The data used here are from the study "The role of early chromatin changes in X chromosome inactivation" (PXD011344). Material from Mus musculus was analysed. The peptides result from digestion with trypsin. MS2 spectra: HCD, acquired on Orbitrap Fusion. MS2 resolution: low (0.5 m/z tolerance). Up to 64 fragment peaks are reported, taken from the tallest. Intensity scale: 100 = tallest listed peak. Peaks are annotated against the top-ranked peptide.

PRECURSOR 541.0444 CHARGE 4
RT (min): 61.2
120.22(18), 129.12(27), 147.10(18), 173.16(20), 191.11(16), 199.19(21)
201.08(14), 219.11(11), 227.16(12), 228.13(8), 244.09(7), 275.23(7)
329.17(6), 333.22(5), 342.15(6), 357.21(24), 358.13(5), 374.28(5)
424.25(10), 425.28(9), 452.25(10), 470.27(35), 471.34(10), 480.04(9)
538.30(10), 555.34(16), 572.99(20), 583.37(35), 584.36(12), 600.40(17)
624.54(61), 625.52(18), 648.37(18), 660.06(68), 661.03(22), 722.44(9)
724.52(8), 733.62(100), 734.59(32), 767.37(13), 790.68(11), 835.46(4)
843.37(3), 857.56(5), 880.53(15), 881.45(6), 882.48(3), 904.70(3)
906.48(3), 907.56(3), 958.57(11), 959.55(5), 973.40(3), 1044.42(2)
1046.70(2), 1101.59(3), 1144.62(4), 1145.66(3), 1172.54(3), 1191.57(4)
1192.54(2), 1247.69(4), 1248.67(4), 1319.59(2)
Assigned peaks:
147.10  y1
275.23  y2
374.28  y3
600.40  y5
857.56  y7
958.57  y8
480.04  y8^2+
1144.62  y10
572.99  y10^2+
1247.69  y11
624.54  y11^2+
660.06  y12^2+
733.62  y13^2+
227.16  b2
470.27  b5
583.37  b6
843.37  b8
129.12  y1-H2O
357.21  y3-NH3
724.52  y13-H2O^2+
452.25  b5-H2O
199.19  a2
555.34  a6
120.22  imm. F
358.13  y3-NH3 isotope
471.34  b5 isotope
584.36  b6 isotope
959.55  y8 isotope
1145.66  y10 isotope
1248.67  y11 isotope
Call: ILGADLIFACGETEKPEVKK [99%]
Chemical formula: C97H161N23O30S; Error: -0.7 ppm; Bond coverage: 13 of 19; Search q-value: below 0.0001; Neutral mass: 2160.148 Da; Order not fixed by the main ion series: G3-D5, G11-E12, E14-K15, P16-E17